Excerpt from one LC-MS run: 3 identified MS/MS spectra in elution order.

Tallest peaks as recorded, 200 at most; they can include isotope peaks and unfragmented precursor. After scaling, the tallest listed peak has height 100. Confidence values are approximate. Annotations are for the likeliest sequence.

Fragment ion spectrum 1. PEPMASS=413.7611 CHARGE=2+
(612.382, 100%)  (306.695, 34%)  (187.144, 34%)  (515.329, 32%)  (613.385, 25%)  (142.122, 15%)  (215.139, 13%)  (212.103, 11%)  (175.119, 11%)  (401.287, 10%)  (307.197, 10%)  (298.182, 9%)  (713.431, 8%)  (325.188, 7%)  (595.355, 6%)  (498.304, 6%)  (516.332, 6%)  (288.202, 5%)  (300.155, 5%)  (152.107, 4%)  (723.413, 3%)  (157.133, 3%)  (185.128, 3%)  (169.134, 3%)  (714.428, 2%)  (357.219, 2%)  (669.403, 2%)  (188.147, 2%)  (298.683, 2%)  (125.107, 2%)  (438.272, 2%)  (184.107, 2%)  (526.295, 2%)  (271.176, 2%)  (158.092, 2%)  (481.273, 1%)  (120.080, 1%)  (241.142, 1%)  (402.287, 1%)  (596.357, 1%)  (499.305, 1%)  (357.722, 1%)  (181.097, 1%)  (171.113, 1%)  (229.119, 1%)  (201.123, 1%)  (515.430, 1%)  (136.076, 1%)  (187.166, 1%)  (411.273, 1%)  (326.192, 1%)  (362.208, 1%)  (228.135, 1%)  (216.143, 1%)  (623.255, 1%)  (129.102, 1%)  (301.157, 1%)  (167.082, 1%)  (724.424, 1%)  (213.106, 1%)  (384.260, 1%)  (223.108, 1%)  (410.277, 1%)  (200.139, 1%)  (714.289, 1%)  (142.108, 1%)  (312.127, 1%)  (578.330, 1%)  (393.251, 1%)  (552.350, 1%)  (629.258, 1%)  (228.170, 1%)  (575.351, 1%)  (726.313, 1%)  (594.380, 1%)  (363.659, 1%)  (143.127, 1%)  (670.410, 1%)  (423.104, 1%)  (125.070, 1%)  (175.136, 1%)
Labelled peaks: 175.119 [y1] | 288.202 [y2] | 401.287 [y3] | 515.329 [y4] | 612.382 [y5] | 306.695 [y5^2+] | 713.431 [y6] | 357.219 [y6^2+] | 215.139 [b2] | 158.092 [y1-NH3] | 271.176 [y2-NH3] | 384.260 [y3-NH3] | 498.304 [y4-NH3] | 595.355 [y5-NH3] | 298.182 [y5-NH3^2+] | 187.144 [a2] | 184.107 [internal-PN-CO] | 200.139 [internal-NI-CO] | 212.103 [internal-PN] | 228.135 [internal-NI] | 325.188 [internal-PNI] | 438.272 [internal-PNIL] | 188.147 [a2 iso1] | 213.106 [internal-PN iso1] | 216.143 [b2 iso1] | 298.683 [y5-NH3^2+ iso1] | 307.197 [y5^2+ iso1] | 326.192 [internal-PNI iso1] | 357.722 [y6^2+ iso1] | 402.287 [y3 iso1] | 499.305 [y4-NH3 iso1] | 516.332 [y4 iso1] | 596.357 [y5-NH3 iso1] | 613.385 [y5 iso1] | 714.428 [y6 iso1]
Leading candidate: ITPNILR (very high)
Precursor neutral mass: 825.508 Da

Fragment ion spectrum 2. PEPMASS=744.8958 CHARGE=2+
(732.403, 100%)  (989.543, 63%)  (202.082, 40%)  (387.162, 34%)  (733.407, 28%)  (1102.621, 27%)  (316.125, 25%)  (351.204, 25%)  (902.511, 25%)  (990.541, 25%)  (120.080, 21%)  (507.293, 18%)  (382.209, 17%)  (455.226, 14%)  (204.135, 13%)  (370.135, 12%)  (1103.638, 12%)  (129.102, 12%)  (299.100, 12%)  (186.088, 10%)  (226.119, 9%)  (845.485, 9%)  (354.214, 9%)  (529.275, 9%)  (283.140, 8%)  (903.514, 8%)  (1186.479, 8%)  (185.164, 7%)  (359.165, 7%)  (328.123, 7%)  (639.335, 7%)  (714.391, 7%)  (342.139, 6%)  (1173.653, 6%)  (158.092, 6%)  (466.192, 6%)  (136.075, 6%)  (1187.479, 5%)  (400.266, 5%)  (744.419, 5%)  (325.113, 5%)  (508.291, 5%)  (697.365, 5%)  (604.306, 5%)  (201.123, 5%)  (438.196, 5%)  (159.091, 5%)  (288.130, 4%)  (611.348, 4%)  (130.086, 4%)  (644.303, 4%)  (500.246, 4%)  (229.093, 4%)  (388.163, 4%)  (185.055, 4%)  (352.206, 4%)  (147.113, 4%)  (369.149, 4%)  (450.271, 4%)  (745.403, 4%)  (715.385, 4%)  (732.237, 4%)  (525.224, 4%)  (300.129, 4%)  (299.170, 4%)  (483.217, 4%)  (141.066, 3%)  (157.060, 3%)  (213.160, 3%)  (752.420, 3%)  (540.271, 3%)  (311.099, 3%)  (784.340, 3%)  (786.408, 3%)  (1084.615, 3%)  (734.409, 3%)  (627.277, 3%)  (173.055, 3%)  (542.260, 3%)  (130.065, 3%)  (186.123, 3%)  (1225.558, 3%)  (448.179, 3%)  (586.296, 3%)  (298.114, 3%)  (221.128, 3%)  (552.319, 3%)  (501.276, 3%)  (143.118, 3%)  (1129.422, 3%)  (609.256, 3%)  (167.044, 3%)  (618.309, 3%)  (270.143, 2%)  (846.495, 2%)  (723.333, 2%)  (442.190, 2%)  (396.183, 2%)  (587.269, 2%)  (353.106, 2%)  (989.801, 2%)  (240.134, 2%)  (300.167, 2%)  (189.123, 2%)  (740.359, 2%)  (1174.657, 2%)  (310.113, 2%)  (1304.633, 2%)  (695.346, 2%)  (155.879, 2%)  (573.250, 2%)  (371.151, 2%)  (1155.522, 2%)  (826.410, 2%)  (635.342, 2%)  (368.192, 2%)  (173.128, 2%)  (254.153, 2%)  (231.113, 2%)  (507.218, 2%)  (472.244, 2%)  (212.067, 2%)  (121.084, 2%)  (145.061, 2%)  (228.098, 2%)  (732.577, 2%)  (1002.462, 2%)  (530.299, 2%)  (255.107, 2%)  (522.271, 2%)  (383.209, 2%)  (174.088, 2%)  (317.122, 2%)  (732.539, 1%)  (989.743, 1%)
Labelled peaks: 147.113 [y1] | 204.135 [y2] | 351.204 [y3] | 450.271 [y4] | 507.293 [y5] | 635.342 [y6] | 732.403 [y7] | 845.485 [y8] | 902.511 [y9] | 989.543 [y10] | 1102.621 [y11] | 1173.653 [y12] | 202.082 [b2] | 316.125 [b3] | 387.162 [b4] | 500.246 [b5] | 644.303 [b7] | 129.102 [y1-H2O] | 130.086 [y1-NH3] | 186.123 [y2-H2O] | 715.385 [y7-NH3] | 1084.615 [y11-H2O] | 185.055 [b2-NH3] | 298.114 [b3-H2O] | 299.100 [b3-NH3] | 369.149 [b4-H2O] | 370.135 [b4-NH3] | 483.217 [b5-NH3] | 627.277 [b7-NH3] | 740.359 [b8-NH3] | 174.088 [a2] | 288.130 [a3] | 359.165 [a4] | 145.061 [internal-SG] | 158.092 [internal-NA-CO] | 173.128 [internal-LS-CO] | 186.088 [internal-NA] | 201.123 [internal-LS] | 226.119 [internal-PQ] | 229.093 [internal-NN] | 283.140 [internal-PQG] | 299.170 [internal-NAL] | 300.129 [internal-NNA] | 382.209 [internal-PQGV] | 529.275 [internal-PQGVF] | 586.296 [internal-PQGVFG] | 120.080 [immonium F] | 121.084 [immonium F iso1] | 352.206 [y3 iso1] | 383.209 [internal-PQGV iso1] | 388.163 [b4 iso1] | 733.407 [y7 iso1] | 734.409 [y7 iso2] | 846.495 [y8 iso1] | 903.514 [y9 iso1] | 990.541 [y10 iso1] | 1174.657 [y12 iso1]
Leading candidate: SNNALSGLPQGVFGK (very high)
Precursor neutral mass: 1487.777 Da

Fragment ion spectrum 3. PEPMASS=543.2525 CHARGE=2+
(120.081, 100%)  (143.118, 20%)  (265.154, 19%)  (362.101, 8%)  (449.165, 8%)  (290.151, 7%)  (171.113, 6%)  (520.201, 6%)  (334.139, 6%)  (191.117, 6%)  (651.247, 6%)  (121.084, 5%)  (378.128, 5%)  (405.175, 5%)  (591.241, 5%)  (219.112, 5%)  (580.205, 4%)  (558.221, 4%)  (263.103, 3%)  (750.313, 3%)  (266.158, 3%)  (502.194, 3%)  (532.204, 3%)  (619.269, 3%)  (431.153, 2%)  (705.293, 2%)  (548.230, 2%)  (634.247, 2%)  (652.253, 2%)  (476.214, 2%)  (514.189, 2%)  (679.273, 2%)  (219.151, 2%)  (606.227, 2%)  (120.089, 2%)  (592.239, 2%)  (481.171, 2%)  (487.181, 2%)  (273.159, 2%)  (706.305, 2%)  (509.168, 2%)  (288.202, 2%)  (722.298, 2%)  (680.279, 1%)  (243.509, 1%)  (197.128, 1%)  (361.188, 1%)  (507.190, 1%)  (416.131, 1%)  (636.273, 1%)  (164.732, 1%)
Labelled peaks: 265.154 [y2] | 171.113 [b2] | 532.204 [b5] | 679.273 [b6] | 750.313 [b7] | 143.118 [a2] | 191.117 [internal-FA-CO] | 219.112 [internal-FA] | 263.103 [internal-DF] | 290.151 [internal-FAA] | 334.139 [internal-DFA] | 362.101 [internal-MDD] | 378.128 [internal-DDF] | 405.175 [internal-DFAA] | 449.165 [internal-DDFA] | 509.168 [internal-MDDF] | 120.081 [immonium F] | 121.084 [immonium F iso1] | 266.158 [y2 iso1] | 680.279 [b6 iso1]
Leading candidate: AVMDDFAAFV (very high)
Precursor neutral mass: 1084.490 Da

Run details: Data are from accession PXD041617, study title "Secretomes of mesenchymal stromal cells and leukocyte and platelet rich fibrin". The sample was prepared from Homo sapiens. Sample conditions: material: L-PRF conditioned medium; extract: conditioned medium, 3 kDa ultrafiltration. Peptides were produced with trypsin as the protease. Measured on LTQ Orbitrap Elite (HCD).